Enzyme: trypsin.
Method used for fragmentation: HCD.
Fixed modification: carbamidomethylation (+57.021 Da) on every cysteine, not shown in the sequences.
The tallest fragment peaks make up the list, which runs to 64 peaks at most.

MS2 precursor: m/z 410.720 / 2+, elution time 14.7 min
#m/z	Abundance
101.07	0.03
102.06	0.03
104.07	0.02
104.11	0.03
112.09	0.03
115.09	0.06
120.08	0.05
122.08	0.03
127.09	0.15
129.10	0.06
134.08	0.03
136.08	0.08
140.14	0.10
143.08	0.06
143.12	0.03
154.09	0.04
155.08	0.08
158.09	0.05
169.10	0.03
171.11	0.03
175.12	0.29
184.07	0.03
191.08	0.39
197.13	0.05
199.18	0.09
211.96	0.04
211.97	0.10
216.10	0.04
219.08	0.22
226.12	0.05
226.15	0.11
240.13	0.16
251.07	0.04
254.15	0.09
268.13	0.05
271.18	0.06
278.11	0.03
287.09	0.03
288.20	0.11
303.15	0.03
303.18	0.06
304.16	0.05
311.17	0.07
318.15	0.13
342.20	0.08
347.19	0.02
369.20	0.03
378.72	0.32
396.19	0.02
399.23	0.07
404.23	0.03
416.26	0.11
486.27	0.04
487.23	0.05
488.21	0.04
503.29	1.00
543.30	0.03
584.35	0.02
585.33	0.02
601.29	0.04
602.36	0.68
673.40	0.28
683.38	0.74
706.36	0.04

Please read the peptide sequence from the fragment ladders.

A neutral mass of 819.425 Da follows from the precursor at m/z 410.720 with charge 2+.

Take water plus a proton (19.018) as the start and read the y series from the C-terminus:
y1 175.12: +156.10 = R
y2 288.20: +113.08 = L/I
y3 416.26: +128.06 = Q
y4 503.29: +87.03 = S
y5 602.36: +99.07 = V
y6 673.40: +71.04 = A
From the final y ion to the whole peptide (MH+): 147.03 = M(+15.99)

Reading the b ions from the N-terminus, with a proton (1.007) as the start:
b2 219.08: +218.07 = a gap, perhaps A + M(+15.99), or M + S
b3 318.15: +99.07 = V

Answer: the peptide is M(+15.99)AVSQLR, with calculated mass 819.427 Da. The steps do not tell L from I, so the letters chosen there are not shown by the ladders.

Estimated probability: 99%
Assigned peaks:
mz,ion
175.12,y1
288.20,y2
416.26,y3
503.29,y4
602.36,y5
673.40,y6
219.08,b2
318.15,b3
158.09,y1-NH3
271.18,y2-NH3
399.23,y3-NH3
486.27,y4-NH3
584.35,y5-H2O
585.33,y5-NH3
155.08,b2-CH4SO
254.15,b3-CH4SO
191.08,a2
378.72,precursor-CH4SO 2+
143.12,internal AV-CO
171.11,internal AV
216.10,internal SQ
101.07,immonium Q
112.09,immonium R-NH3